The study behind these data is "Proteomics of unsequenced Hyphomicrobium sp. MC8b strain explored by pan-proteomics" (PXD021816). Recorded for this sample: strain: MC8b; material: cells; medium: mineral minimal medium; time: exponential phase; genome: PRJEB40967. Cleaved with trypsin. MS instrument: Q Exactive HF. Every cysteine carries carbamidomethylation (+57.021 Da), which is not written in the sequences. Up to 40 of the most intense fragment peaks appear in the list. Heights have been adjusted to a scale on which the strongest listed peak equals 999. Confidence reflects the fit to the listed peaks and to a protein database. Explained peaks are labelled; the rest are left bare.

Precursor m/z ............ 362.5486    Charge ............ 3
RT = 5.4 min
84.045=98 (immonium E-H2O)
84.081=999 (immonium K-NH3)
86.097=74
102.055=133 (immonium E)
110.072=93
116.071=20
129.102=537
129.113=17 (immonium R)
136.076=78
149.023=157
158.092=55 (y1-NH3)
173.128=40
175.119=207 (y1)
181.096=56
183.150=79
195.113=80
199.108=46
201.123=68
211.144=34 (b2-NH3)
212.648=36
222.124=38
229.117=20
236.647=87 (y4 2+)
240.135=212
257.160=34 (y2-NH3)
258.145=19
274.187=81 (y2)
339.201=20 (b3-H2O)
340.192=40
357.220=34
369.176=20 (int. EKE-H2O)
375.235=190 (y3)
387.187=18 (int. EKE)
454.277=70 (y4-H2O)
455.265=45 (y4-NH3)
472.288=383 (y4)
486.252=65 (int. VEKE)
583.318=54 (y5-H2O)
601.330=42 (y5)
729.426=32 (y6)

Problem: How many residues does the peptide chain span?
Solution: Length: 9 residues.

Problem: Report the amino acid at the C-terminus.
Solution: Arginine (R)

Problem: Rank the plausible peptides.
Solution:
1. KVEKEPTVR: almost certain, 99%